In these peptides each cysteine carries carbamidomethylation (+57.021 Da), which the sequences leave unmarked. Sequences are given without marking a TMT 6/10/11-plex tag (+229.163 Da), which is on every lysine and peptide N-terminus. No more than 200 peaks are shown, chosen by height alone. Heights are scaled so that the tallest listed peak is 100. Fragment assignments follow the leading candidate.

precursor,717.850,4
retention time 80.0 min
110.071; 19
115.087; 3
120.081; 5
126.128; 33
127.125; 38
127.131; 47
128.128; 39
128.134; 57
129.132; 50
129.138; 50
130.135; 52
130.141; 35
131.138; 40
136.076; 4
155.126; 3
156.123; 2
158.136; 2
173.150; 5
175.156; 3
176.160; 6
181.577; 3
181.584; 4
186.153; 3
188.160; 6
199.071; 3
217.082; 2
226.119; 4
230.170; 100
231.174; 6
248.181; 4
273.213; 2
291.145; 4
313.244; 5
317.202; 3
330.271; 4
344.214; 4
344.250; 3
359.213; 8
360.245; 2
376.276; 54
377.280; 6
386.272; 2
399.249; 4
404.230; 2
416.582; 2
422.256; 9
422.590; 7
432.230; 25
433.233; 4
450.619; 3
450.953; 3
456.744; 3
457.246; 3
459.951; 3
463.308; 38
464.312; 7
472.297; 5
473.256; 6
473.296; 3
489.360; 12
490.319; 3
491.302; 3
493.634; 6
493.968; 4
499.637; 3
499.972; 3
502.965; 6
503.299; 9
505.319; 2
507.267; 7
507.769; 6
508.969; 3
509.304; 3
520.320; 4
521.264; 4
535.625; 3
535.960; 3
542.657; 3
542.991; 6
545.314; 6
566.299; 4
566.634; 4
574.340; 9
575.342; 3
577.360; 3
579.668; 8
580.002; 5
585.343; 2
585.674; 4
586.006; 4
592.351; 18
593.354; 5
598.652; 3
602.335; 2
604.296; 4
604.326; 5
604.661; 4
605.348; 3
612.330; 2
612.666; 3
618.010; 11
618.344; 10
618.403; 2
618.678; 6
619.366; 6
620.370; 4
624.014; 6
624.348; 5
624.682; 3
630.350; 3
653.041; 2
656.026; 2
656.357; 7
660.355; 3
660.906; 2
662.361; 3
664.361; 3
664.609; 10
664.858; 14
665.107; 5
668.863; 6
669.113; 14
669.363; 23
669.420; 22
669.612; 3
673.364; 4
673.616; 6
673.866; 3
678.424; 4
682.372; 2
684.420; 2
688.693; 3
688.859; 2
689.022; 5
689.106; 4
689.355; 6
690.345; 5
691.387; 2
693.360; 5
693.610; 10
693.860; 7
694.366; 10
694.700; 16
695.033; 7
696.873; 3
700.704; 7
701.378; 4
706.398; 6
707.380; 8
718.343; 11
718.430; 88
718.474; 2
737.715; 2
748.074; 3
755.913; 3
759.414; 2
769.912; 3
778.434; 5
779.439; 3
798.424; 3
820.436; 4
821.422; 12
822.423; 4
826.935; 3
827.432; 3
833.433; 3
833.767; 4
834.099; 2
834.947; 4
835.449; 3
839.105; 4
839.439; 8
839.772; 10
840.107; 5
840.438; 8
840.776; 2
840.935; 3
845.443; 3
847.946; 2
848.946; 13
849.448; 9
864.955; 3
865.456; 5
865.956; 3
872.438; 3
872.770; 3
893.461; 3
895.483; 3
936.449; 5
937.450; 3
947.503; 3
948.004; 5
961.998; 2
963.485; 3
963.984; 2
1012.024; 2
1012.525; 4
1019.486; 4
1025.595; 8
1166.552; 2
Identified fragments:
ion	m/z
y1 +K	376.276
y2 +S	463.308
y3 +E	592.351
y4 +D	707.380
y5 +N	821.422
y6 +D	936.449
b1 +S	317.202
b2 +D	432.230
b3 +L	545.314
b4 +H	682.372
b5^2 +K	520.320
b6^3 +R	399.249
b9^3 +S(+79.97)IE	535.625
y3-18	574.340
y4-17	690.345
y7-98	1019.486
y8-98	1166.552
b4-18	664.361
p-98^4	693.360
H immonium	110.071
F immonium	120.081
cleaved tag	230.170
tag reporter	126.128
tag reporter	127.125
tag reporter	127.131
tag reporter	128.128
tag reporter	128.134
tag reporter	129.132
tag reporter	129.138
tag reporter	130.135
tag reporter	130.141
tag reporter	131.138
cleaved tag 13C	231.174
y1 13C	377.280
b2 13C	433.233
y2 13C	464.312
b9^3 13C	535.960
y3-18 13C	575.342
y3 13C	593.354
p-98^4 13C	693.610
p-98^4 13C2	693.860
y5 13C	822.423
y6 13C	937.450
Call: SDLHKRS(+79.97)IEFT(+79.97)DNDESK
Confidence: near certain
Modified residues: phosphorylation on S7 and phosphorylation on T11; Theoretical neutral mass: 2867.3712 Da; Backbone bonds with an ion: 13 of 16; Species: Plasmodium falciparum; Residues whose order the peaks leave open: S7-E9, F10-T11

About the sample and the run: Biological source: Plasmodium falciparum 3D7. Experimental condition: strain: 3D7 DiCre PP7-HA:loxP; material: schizonts (saponin-lysed parasite pellet); medium: RPMI 1640 with Albumax II in human erythrocytes; extract: SMOAC phosphopeptide enrichment, basic reversed-phase fractionation; tmt channels: vehicle (DMSO) vs rapamycin-induced PP7 disruption, 5 each; fraction: fraction 4. Protease used: trypsin. Spectra were recorded on Orbitrap Eclipse using HCD fragmentation.